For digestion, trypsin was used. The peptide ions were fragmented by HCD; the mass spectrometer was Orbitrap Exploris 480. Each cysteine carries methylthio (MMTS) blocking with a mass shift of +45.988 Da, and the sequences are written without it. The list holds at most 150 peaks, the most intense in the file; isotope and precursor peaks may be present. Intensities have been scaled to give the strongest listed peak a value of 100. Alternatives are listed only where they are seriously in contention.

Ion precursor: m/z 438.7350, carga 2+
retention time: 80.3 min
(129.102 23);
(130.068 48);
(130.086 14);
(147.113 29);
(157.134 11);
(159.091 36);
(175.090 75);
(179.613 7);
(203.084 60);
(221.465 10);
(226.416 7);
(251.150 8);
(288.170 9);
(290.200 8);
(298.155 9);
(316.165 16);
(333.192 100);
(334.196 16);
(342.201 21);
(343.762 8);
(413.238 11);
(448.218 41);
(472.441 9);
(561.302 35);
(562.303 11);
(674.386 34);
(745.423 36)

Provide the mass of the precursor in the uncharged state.
It comes to 875.455 Da, via (m/z − 1.00728) × 2.

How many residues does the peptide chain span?
Residue count: 7.

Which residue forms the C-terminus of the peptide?
It is lysine (K).

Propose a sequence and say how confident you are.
{"MAIIDWK": "very high"}

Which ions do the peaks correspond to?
{"147.11": "y1+", "333.19": "y2+", "448.22": "y3+", "561.30": "y4+", "674.39": "y5+", "745.42": "y6+", "203.08": "b2+", "316.17": "b3+", "129.10": "y1-H2O+", "130.09": "y1-NH3+", "298.16": "b3-H2O+", "175.09": "a2+", "288.17": "a3+", "342.20": "internal IID", "413.24": "internal AIID", "159.09": "immonium W", "334.20": "y2+ iso1", "562.30": "y4+ iso1"}

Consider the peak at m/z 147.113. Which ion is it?
Assignment for m/z 147.113: y1+, i.e. the last residue (K), charge 1+.